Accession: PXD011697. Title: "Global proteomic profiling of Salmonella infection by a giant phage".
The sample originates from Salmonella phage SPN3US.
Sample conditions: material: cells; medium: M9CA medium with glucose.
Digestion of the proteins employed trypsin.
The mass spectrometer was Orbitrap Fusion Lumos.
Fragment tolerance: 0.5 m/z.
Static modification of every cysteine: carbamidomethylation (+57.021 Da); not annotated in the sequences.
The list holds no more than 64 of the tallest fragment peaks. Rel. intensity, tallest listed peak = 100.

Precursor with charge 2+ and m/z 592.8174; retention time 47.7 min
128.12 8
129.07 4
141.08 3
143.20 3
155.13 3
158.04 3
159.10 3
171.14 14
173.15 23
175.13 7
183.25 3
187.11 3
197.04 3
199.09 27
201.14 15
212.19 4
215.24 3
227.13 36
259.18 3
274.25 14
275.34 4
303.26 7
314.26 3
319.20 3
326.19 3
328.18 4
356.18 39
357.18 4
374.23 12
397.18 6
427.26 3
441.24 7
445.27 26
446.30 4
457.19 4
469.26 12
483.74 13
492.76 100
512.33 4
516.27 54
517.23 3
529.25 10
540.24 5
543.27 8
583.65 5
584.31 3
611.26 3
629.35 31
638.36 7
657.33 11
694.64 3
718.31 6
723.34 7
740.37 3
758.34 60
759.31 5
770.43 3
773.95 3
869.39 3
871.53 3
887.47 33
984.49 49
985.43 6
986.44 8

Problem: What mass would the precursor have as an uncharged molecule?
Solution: That works out to 1183.620 Da: (m/z − 1.00728) × 2.

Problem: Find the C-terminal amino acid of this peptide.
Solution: Arginine (R).

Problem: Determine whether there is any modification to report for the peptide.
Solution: Nope.

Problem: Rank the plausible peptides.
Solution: VTPEEIAAAGAR (confidence 0.99)

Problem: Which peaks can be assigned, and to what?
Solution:
- 158.04: y(1)-17
- 173.15: a(2)
- 175.13: y(1)
- 183.25: b(2)-18
- 201.14: b(2)
- 303.26: y(3)
- 356.18: y(4)-18
- 374.23: y(4)
- 445.27: y(5)
- 446.30: y(5)+i
- 483.74: y(10)-18(2+)
- 492.76: y(10)(2+)
- 516.27: y(6)
- 517.23: y(6)+i
- 543.27: y(11)(2+)
- 629.35: y(7)
- 758.34: y(8)
- 759.31: y(8)+i
- 869.39: y(9)-18
- 887.47: y(9)
- 984.49: y(10)
- 985.43: y(10)+i

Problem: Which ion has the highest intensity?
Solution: The ion y(10)(2+) gives the peak at m/z 492.76; it corresponds to the last 10 residues (PEEIAAAGAR), charge 2+.

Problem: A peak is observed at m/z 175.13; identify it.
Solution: At m/z 175.13 the ion is y(1), which denotes the last residue (R), charge 1+.